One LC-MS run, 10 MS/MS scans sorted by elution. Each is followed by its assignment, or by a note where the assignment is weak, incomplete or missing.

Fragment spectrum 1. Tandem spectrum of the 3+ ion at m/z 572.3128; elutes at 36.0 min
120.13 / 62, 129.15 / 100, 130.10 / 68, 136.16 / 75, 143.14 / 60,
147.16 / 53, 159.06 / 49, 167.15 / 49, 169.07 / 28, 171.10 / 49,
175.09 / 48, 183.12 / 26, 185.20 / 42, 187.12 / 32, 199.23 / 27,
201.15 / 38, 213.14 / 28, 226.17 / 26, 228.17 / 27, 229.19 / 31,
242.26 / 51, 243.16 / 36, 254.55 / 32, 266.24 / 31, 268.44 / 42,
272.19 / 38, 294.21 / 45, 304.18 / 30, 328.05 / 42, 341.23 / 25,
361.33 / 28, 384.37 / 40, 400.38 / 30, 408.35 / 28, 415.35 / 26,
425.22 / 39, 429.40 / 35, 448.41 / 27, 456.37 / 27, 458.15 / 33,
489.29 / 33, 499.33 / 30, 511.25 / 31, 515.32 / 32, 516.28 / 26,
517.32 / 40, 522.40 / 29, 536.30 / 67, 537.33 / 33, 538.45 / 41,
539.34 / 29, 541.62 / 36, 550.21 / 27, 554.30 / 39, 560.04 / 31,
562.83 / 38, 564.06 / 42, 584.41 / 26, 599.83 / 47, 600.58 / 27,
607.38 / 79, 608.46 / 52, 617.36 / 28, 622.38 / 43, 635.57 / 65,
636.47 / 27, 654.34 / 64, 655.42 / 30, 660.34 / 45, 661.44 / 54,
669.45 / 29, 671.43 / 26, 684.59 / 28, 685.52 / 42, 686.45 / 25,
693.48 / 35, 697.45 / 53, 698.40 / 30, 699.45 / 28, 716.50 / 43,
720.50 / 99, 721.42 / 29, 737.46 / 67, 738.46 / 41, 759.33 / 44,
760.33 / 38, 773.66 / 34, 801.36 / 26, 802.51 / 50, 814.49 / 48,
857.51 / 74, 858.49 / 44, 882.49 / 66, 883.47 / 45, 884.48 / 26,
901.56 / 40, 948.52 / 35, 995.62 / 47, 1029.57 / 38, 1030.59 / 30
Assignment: H[Carbamidomethyl]VNQALIDLHAVAEK
Estimated probability: 40%
Runners-up: [Carbamidomethyl]-HVNQALIDLHAVAEK [30%]
The fragments leave the site open.
Assigned peaks (best match):
129.15,y1-H2O
147.16,y1
167.15,a1
266.24,a2
294.21,b2
304.18,b5 2+
384.37,y7 2+
400.38,b10 3+
408.35,b7-H2O 2+ or b3
499.33,y5-H2O
517.32,y5
522.40,b9-H2O 2+
536.30,b4
537.33,b4 isotope
599.83,b10 2+
607.38,b5
635.57,b11 2+
654.34,y6 or y12 2+
720.50,b13 2+ or b6
882.49,y8
883.47,y8 isotope
948.52,b8
995.62,y9

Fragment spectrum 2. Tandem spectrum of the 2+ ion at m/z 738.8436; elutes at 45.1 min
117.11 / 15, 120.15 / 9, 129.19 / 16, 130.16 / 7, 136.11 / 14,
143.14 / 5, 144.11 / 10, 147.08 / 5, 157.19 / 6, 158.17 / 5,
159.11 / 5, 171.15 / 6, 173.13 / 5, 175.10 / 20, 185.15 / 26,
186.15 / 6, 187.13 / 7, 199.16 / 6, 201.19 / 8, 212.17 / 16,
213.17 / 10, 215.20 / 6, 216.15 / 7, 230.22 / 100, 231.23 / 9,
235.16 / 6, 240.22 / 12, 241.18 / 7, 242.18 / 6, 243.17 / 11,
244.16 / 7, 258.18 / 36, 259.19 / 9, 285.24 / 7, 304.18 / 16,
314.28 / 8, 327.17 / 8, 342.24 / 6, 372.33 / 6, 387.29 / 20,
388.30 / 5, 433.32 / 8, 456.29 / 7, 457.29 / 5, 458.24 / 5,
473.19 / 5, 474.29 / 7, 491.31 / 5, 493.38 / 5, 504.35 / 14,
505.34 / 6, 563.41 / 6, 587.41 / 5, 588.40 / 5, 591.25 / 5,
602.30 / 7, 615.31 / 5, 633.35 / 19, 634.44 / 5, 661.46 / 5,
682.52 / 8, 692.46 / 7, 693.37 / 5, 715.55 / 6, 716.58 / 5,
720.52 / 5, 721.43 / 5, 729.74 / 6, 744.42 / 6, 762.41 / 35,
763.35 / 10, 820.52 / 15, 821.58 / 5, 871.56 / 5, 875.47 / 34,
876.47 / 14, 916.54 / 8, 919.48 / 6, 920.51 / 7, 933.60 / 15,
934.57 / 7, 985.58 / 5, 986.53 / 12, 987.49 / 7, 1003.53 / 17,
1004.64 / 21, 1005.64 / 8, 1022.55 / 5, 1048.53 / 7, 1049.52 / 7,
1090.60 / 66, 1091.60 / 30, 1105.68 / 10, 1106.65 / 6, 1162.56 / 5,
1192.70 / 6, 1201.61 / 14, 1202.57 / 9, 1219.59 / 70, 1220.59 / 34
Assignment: [Carbamidomethyl]-SLESQLEEAEER
Estimated probability: 55%
Assigned peaks:
117.11,a1
157.19,y1-H2O
175.10,y1
230.22,a2
240.22,b2-H2O
258.18,b2
304.18,y2
387.29,b3
388.30,b3 isotope
433.32,y3
456.29,b4-H2O
474.29,b4
504.35,y4
505.34,y4 isotope
602.30,b5
615.31,y5-H2O
633.35,y5
634.44,y5 isotope
715.55,b6
744.42,y6-H2O
762.41,y6
763.35,y6 isotope
875.47,y7
876.47,y7 isotope
985.58,y8-H2O
986.53,y8-NH3
987.49,y8-NH3 isotope
1003.53,y8
1090.60,y9
1091.60,y9 isotope
1201.61,y10-H2O
1219.59,y10
1220.59,y10 isotope

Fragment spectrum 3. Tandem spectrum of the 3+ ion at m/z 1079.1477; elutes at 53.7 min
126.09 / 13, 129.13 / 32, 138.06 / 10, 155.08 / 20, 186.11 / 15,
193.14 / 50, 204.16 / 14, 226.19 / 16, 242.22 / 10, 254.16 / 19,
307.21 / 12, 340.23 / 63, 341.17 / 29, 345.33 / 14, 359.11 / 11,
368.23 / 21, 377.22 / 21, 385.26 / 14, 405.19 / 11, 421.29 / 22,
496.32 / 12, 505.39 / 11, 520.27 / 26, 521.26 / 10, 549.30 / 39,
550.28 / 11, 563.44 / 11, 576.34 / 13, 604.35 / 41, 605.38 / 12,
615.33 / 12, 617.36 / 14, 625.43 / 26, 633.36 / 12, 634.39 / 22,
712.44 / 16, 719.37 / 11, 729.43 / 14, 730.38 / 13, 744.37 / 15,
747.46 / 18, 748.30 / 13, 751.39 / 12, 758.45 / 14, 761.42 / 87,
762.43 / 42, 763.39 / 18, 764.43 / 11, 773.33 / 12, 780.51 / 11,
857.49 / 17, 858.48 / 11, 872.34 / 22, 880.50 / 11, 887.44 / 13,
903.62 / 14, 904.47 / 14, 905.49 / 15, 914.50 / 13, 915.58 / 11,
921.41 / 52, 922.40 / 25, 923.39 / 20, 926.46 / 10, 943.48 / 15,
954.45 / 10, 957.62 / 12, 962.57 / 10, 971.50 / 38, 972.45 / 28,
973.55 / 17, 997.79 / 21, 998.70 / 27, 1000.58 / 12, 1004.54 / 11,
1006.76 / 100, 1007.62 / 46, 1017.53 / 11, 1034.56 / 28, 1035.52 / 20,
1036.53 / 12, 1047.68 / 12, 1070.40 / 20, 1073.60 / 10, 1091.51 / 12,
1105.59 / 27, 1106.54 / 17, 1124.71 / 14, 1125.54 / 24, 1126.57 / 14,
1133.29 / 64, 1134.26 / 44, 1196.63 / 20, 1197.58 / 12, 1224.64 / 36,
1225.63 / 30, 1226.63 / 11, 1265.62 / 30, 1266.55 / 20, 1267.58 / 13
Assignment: [Carbamidomethyl]-YFKESC[Carbamidomethyl]VPGVPSGYDNLC[Carbamidomethyl]ALC[Carbamidomethyl]PDKNC[Carbamidomethyl]K
Estimated probability: 65%
Assigned peaks:
129.13,y1-H2O
193.14,a1
307.21,y2
340.23,a2
368.23,b2
421.29,y3
496.32,b3
549.30,y4
550.28,y4 isotope
563.44,b9 2+
625.43,b4
712.44,b5
744.37,y6-NH3
761.42,y6
762.43,y6 isotope
872.34,b6 or b15 2+
921.41,y7
922.40,y7 isotope
943.48,a7
954.45,b7-NH3
971.50,b7
972.45,b7 isotope
1006.76,y17 2+
1017.53,y8-NH3
1034.56,y8
1035.52,y8 isotope
1105.59,y9
1106.54,y9 isotope
1125.54,b9
1126.57,b9 isotope
1133.29,y20 2+
1196.63,a10
1224.64,b10
1225.63,b10 isotope
1265.62,y10
1266.55,y10 isotope

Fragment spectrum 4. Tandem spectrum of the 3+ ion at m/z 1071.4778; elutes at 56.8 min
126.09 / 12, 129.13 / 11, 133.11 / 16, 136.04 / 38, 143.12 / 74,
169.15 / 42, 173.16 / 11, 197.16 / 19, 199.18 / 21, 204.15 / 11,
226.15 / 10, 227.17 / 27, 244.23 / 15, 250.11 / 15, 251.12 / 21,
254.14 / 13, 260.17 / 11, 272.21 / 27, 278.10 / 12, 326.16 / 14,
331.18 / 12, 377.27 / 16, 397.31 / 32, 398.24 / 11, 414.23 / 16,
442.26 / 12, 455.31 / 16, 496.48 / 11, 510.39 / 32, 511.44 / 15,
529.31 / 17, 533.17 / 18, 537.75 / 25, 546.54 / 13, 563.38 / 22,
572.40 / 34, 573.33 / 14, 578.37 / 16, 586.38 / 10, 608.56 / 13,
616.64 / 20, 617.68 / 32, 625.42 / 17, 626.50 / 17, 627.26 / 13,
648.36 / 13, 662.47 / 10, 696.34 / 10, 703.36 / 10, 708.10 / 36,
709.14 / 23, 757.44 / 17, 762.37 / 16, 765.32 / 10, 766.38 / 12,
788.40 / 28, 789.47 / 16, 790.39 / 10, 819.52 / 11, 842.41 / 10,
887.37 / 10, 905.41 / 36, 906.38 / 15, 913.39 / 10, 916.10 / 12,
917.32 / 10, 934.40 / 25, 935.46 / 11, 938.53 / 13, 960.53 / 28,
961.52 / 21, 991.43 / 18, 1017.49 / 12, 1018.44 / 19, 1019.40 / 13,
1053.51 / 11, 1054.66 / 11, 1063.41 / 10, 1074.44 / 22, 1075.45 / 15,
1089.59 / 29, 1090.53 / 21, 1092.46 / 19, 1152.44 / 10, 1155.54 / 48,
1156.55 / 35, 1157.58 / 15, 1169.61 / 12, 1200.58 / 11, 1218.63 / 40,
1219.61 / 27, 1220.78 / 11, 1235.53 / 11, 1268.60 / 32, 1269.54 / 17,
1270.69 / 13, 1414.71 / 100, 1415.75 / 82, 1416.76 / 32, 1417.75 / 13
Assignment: [Carbamidomethyl]-LTC[Carbamidomethyl]TDNGDGTC[Carbamidomethyl]AVNYVPVEEGDYDIHIK
Estimated probability: 75%
Assigned peaks:
129.13,y1-H2O
136.04,immonium Y
143.12,a1
199.18,y3 2+
244.23,a2
260.17,y2
272.21,b2
397.31,y3
398.24,y3 isotope
414.23,b3-H2O
510.39,y4
625.42,y5
648.36,b5
708.10,y12 2+ or y18 3+
757.44,y13 2+
762.37,b6
788.40,y6
789.47,y6 isotope
934.40,b8
935.46,b8 isotope
960.53,y8
961.52,y8 isotope
991.43,b9
1053.51,b19-H2O 2+
1074.44,b10-H2O
1089.59,y9
1090.53,y9 isotope
1092.46,b10
1155.54,b21 2+
1200.58,y10-H2O
1218.63,y10
1219.61,y10 isotope
1414.71,y12
1415.75,y12 isotope

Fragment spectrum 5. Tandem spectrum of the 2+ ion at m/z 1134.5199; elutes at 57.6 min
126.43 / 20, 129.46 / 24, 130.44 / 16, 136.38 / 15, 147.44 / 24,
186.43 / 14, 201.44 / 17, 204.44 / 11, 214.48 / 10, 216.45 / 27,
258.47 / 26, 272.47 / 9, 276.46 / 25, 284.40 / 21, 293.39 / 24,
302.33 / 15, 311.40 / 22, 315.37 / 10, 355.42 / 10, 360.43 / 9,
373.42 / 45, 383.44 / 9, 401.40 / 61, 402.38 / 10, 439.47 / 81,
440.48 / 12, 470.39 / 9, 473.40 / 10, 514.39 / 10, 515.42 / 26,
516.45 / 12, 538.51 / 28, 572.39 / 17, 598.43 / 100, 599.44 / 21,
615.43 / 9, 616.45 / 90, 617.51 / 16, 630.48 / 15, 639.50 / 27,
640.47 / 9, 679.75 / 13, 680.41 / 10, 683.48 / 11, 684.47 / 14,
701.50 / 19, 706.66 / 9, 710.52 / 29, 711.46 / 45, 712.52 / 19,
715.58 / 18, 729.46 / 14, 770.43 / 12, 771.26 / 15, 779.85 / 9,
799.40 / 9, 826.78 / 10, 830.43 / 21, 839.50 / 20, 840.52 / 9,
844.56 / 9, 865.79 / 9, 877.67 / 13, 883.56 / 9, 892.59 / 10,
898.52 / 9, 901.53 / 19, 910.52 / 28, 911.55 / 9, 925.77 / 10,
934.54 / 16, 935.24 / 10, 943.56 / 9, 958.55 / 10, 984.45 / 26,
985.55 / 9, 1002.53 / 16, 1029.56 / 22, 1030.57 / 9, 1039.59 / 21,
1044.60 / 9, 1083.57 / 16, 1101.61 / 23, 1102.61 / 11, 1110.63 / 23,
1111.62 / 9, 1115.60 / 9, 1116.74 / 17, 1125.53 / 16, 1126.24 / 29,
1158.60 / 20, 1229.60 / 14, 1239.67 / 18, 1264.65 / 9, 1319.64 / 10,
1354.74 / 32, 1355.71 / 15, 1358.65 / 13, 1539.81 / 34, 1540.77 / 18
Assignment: C[Pyro-carbamidomethyl]SAVNTIGKDEAEAEATVYEK
Estimated probability: 70%
Assigned peaks:
136.38,immonium Y
147.44,y1
276.46,y2
302.33,b3
373.42,a4
383.44,b4-H2O
401.40,b4
402.38,b4 isotope
439.47,y3
440.48,y3 isotope
515.42,b5
516.45,b5 isotope
538.51,y4
598.43,b6-H2O
616.45,b6
617.51,b6 isotope
639.50,y5
640.47,y5 isotope
701.50,a7
710.52,y6
711.46,b7-H2O
729.46,b7
839.50,y7
840.52,y7 isotope
877.67,y16 2+
892.59,y8-H2O
910.52,y8
911.55,y8 isotope
984.45,y18 2+
1029.56,b10
1030.57,b10 isotope
1039.59,y9
1110.63,y10
1111.62,y10 isotope
1158.60,b11
1229.60,b12
1239.67,y11
1354.74,y12
1355.71,y12 isotope
1358.65,b13
1539.81,y14

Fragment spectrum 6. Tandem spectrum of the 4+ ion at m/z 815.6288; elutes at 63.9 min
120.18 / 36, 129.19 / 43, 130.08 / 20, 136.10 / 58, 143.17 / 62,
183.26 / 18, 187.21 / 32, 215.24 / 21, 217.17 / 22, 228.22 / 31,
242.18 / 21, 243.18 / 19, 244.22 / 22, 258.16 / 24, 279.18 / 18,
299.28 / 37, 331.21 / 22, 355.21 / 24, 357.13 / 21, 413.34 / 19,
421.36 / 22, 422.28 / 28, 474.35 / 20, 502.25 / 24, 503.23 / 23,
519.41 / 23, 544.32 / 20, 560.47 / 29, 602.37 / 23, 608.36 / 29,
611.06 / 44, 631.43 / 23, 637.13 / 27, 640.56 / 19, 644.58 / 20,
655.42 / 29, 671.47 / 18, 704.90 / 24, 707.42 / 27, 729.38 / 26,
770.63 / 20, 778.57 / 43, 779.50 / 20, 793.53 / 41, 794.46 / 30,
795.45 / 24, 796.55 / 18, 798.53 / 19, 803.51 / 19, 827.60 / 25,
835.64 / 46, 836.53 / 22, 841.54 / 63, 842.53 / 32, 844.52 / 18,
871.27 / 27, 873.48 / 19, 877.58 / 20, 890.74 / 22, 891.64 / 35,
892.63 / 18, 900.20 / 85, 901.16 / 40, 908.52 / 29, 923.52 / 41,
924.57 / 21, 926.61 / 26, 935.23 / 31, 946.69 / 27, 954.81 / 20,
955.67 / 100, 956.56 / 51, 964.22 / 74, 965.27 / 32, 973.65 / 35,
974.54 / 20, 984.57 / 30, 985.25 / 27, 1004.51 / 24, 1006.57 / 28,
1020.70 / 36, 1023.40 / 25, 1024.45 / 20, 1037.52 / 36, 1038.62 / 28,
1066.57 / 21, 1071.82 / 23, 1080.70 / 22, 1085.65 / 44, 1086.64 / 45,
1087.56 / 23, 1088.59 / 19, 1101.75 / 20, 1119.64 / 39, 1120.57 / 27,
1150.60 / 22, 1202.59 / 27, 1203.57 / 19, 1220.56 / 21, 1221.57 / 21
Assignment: LK[Carbamidomethyl]NLEADYDTLQENFEELEDGKADM[Oxidation]QK
Estimated probability: 15%
Runners-up: [Carbamidomethyl]-LKNLEADYDTLQENFEELEDGKADM[Oxidation]QK [10%]; LKNLE[Carbamidomethyl]ADYDTLQENFEELEDGKADM[Oxidation]QK [10%]
The fragments leave the site open.
Assigned peaks (best match):
120.18,immonium F
129.19,y1-H2O
136.10,immonium Y
299.28,b2
413.34,b3
421.36,b7 2+
422.28,y3
560.47,b9 2+
608.36,y5
611.06,b10 2+
640.56,y11 2+
655.42,b5
704.90,y12 2+
778.57,y13 2+
793.53,y7
835.64,y14 2+
841.54,b7
842.53,b7 isotope
900.20,y15 2+
908.52,y8
926.61,b15 2+
964.22,y16 2+
1004.51,b8
1020.70,y17 2+
1037.52,y9
1038.62,y9 isotope
1119.64,b9
1120.57,b9 isotope
1150.60,y10
1220.56,b10

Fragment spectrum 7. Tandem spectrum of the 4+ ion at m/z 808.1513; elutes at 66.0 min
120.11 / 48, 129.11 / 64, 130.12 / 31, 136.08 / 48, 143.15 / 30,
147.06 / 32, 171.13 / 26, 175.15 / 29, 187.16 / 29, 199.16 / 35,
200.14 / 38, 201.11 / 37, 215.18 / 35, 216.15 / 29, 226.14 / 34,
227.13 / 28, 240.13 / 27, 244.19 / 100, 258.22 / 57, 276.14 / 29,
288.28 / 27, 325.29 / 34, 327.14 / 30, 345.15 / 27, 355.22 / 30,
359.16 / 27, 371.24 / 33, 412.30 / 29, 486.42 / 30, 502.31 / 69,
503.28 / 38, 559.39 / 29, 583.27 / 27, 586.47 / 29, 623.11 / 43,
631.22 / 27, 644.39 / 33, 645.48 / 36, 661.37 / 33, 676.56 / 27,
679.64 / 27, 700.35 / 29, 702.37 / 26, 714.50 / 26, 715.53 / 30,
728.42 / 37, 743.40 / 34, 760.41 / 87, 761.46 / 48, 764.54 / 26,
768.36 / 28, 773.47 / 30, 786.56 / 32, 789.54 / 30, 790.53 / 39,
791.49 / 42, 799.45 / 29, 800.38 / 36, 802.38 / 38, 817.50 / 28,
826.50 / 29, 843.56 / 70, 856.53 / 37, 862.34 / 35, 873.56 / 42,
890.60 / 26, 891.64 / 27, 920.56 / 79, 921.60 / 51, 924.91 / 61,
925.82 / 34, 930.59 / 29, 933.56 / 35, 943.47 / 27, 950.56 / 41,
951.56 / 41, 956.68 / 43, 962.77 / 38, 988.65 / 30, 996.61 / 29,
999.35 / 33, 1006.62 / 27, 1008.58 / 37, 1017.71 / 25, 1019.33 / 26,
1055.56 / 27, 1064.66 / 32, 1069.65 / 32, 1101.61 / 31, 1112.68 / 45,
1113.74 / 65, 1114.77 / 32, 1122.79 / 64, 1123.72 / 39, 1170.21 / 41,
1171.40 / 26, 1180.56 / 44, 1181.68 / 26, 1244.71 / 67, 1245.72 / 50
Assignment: ENTITGFKDPSIC[Carbamidomethyl]TSH[Carbamidomethyl]AVIDLIDC[Carbamidomethyl]IQPK
Estimated probability: 55%
Assigned peaks:
120.11,immonium F
129.11,y1-H2O
147.06,y1
244.19,y2 or b2
345.15,b3
355.22,y3-NH3
559.39,b5
645.48,y5
760.41,y6
761.46,y6 isotope
826.50,b15 2+
873.56,y7
891.64,b8
962.77,y25 3+
996.61,y26 3+ or b26 3+
1006.62,b9
1008.58,b18 2+
1101.61,y9
1112.68,y19 2+
1122.79,b20 2+
1170.21,y20 2+

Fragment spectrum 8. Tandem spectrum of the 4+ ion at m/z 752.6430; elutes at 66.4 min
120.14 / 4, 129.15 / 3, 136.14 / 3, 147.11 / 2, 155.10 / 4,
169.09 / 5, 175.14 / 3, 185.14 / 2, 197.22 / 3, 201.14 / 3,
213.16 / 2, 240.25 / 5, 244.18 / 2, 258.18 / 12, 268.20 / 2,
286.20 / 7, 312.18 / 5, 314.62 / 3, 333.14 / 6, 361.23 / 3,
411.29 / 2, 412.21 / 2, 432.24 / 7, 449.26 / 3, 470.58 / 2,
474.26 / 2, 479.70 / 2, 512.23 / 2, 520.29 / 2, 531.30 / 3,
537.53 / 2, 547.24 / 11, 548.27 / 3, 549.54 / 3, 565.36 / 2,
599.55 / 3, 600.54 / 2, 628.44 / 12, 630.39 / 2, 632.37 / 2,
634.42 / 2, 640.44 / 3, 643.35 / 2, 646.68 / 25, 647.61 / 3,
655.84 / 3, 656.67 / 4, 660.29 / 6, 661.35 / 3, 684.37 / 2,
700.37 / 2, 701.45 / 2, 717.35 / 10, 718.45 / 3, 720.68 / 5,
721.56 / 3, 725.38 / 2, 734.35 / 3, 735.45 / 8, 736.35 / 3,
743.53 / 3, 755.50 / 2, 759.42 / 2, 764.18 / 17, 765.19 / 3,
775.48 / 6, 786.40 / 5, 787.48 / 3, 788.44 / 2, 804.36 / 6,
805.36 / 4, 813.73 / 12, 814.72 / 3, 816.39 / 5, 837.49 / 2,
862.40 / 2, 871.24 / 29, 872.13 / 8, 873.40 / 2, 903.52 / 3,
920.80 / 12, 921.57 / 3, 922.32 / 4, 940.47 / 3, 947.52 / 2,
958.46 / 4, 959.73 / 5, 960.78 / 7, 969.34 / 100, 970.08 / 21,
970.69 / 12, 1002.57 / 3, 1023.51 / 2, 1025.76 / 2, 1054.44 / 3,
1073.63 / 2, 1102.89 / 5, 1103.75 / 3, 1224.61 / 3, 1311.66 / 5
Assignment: [Carbamidomethyl]-C[Carbamidomethyl]DVDLGSPGIPVDVSELVGTLKRPSSPR
Estimated probability: 85%
Assigned peaks:
175.14,y1
333.14,b2
432.24,b3
547.24,b4
548.27,b4 isotope
646.68,y18 3+
660.29,b5
661.35,b5 isotope
717.35,b6
718.45,b6 isotope
735.45,y21 3+
764.18,y14 2+
786.40,b7-H2O
787.48,b7-H2O isotope
804.36,b7
813.73,y15 2+
871.24,y16 2+
920.80,y17 2+
958.46,b9
969.34,y18 2+

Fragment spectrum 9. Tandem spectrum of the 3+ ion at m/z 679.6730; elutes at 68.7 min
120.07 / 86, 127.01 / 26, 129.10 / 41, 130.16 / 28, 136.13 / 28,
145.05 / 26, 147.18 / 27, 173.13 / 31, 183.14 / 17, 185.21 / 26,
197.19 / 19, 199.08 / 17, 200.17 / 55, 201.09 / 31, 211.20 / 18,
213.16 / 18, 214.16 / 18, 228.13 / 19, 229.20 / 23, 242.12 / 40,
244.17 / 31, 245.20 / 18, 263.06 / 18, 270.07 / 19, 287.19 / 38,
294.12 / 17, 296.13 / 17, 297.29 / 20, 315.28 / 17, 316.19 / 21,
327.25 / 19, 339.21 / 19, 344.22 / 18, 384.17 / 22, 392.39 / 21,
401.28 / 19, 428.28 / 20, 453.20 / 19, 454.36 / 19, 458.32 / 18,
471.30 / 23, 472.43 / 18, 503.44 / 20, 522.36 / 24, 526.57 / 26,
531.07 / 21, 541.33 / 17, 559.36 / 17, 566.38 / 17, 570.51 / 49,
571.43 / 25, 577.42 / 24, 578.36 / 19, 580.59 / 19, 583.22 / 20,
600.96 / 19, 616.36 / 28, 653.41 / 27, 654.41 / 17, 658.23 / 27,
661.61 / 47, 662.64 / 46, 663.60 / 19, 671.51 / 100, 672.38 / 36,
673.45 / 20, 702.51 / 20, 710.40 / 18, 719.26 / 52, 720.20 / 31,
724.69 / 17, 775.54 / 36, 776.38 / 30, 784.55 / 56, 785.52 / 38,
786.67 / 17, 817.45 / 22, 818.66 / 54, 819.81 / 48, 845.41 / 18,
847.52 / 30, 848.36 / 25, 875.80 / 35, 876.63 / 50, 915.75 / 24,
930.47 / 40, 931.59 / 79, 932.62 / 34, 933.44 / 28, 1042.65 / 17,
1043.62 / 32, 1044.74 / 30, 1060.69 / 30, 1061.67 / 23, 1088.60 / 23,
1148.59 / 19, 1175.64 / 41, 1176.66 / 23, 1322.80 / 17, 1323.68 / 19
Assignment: [Carbamidomethyl]-DNGGSLNFDEFLTGLRPK
Estimated probability: 65%
Runners-up: D[Carbamidomethyl]NGGSLNFDEFLTGLRPK [20%]
The fragments leave the site open.
Assigned peaks (best match):
120.07,immonium F
129.10,y1-H2O
145.05,a1
147.18,y1
173.13,b1
244.17,y2
287.19,b2
316.19,a3
344.22,b3
384.17,b4-NH3
401.28,b4
531.07,y9 2+
570.51,y5
571.43,y5 isotope
671.51,y6
672.38,y6 isotope
719.26,y12 2+
775.54,y13 2+
784.55,y7
845.41,b8-NH3
847.52,y15 2+
875.80,y16 2+
931.59,y8
932.62,y8 isotope
1060.69,y9
1061.67,y9 isotope
1175.64,y10
1176.66,y10 isotope
1322.80,y11

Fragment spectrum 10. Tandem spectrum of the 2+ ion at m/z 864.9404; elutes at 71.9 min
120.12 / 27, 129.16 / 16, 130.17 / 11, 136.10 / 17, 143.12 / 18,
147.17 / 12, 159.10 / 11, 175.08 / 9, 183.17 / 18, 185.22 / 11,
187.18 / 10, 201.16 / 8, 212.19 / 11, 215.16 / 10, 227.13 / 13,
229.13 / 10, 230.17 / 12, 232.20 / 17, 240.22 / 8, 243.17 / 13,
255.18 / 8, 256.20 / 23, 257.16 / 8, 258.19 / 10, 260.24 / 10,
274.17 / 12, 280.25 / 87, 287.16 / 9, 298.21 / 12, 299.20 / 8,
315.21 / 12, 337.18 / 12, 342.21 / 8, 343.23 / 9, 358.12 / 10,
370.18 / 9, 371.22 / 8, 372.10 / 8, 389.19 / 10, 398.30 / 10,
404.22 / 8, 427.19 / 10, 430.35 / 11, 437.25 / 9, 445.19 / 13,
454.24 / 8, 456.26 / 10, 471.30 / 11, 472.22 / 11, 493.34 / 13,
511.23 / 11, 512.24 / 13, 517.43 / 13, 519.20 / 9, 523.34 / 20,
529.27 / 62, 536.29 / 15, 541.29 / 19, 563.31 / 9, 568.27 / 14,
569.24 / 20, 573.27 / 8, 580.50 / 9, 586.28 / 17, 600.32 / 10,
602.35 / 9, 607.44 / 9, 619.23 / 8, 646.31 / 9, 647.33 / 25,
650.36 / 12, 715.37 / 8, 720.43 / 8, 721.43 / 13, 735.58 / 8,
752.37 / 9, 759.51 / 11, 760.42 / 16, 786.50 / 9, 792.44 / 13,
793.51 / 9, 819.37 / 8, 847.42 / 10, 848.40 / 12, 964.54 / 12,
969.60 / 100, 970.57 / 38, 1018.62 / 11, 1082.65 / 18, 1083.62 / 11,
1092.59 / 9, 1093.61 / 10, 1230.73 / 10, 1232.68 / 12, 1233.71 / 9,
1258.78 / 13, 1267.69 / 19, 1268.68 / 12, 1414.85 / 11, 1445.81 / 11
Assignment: [Carbamidomethyl]-C[Carbamidomethyl]PFGQIPLLELGDGR
Estimated probability: 70%
Assigned peaks:
120.12,immonium F
175.08,y1
215.16,y2-NH3
232.20,y2
287.16,a2
315.21,b2
404.22,y4
517.43,y5
519.20,b4
619.23,a5
646.31,y6
647.33,b5
759.51,y7
760.42,b6
969.60,y9
1082.65,y10
1267.69,y12
1268.68,y12 isotope
1414.85,y13

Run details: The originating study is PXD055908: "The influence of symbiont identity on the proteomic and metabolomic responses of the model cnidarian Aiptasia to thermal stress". The origin of the sample is Exaiptasia diaphana. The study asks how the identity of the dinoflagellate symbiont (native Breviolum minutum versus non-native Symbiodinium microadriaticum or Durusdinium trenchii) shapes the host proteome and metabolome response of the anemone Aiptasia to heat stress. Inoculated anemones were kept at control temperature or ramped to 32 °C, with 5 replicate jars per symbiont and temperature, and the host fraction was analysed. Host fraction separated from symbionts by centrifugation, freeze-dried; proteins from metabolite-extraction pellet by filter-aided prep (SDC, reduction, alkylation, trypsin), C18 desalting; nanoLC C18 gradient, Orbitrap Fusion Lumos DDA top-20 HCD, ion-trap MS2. Conditions of this sample: material: host tissue fraction (symbionts removed). Protease: trypsin. Instrument: Orbitrap Fusion Lumos, HCD. The fragment scans are low resolution (about ±0.5 m/z).